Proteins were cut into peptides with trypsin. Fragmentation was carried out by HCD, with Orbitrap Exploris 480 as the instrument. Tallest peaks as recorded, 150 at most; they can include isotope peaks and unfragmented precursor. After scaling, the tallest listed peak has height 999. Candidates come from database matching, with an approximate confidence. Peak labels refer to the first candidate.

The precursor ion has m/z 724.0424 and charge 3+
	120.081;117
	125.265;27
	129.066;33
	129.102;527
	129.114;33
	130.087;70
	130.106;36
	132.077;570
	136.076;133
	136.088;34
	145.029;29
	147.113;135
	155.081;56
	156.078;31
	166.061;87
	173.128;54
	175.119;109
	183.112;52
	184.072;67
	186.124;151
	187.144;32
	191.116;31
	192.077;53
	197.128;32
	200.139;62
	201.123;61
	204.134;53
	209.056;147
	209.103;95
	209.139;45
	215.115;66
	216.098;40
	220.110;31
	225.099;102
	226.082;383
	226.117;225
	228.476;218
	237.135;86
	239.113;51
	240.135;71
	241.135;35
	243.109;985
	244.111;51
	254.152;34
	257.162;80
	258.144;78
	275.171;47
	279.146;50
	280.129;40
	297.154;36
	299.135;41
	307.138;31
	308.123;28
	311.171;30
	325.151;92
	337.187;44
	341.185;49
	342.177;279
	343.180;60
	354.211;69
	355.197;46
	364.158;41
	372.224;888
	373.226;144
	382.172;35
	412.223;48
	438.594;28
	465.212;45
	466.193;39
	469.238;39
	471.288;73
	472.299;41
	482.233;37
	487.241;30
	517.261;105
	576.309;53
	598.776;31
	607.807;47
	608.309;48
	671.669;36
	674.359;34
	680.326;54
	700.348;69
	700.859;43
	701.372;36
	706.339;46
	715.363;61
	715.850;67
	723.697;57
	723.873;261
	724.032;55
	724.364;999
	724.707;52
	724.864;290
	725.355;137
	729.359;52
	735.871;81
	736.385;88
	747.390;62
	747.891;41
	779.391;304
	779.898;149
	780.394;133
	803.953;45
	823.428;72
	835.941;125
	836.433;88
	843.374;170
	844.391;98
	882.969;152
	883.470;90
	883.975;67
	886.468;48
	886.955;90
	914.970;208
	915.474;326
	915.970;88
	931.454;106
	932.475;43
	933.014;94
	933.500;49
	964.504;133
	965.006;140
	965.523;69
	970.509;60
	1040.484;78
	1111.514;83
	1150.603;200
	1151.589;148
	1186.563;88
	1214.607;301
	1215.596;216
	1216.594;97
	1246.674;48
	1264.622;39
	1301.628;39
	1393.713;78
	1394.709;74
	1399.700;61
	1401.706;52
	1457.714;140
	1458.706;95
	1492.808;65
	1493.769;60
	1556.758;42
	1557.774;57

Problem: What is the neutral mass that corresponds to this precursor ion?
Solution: That works out to 2169.105 Da: (m/z − 1.00728) × 3.

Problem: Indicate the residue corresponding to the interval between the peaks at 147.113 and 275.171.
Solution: The difference is 128.058, which corresponds to glutamine (Q), residue mass 128.059.

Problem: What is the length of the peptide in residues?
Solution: Residues: 20.

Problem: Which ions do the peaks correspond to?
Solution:
147.113	y(1) +K
275.171	y(2) +Q
372.224	y(3) +P
471.288	y(4) +V
823.428	y(7) +SHQ
412.223	y(7)++
970.509	y(8) +F
1214.607	y(10) +PM[+15.9949]
607.807	y(10)++
1399.700	y(12) +GK
700.348	y(12)++
735.871	y(13)++ +A
1557.774	y(14) +S
779.391	y(14)++
835.941	y(15)++ +I
886.468	y(16)++ +T
914.970	y(17)++ +G
964.504	y(18)++ +V
243.109	b(2) +NQ
342.177	b(3) +V
129.102	y(1)-H2O
130.087	y(1)-NH3
257.162	y(2)-H2O
258.144	y(2)-NH3
354.211	y(3)-H2O
355.197	y(3)-NH3
1150.603	y(10)-CH4SO
747.390	y(14)-CH4SO++
882.969	y(17)-CH4SO++
225.099	b(2)-H2O
226.082	b(2)-NH3
325.151	b(3)-NH3
382.172	b(4)-NH3
482.233	b(5)-H2O
215.115	a(2)
129.066	internal AG
173.128	internal IS-CO
183.112	internal IS-H2O
186.124	internal GK
197.128	internal VP
201.123	internal IS
216.098	internal SAG
226.117	internal PQ
120.081	imm F
130.106	y(1)-H2O M+1
244.111	b(2) M+1
343.180	b(3) M+1
373.226	y(3) M+1
608.309	y(10)++ M+1
747.891	y(14)-CH4SO++ M+1
779.898	y(14)++ M+1
780.394	y(14)++ M+2
883.470	y(17)-CH4SO++ M+1
883.975	y(17)-CH4SO++ M+2
915.474	y(17)++ M+1
915.970	y(17)++ M+2
965.006	y(18)++ M+1

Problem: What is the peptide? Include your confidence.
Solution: NQVGTISAGKPM[+15.9949]FSHQVPQK (prob. 0.99)

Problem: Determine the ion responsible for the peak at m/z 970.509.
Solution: The ion at m/z 970.509 is y(8), corresponding to the last 8 residues (FSHQVPQK), charge 1+.

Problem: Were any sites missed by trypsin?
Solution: Missed sites: 0.

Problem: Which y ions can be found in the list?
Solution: y1, y2, y3, y4, y7, y8, y10, y12, y13, y14, y15, y16, y17 and y18.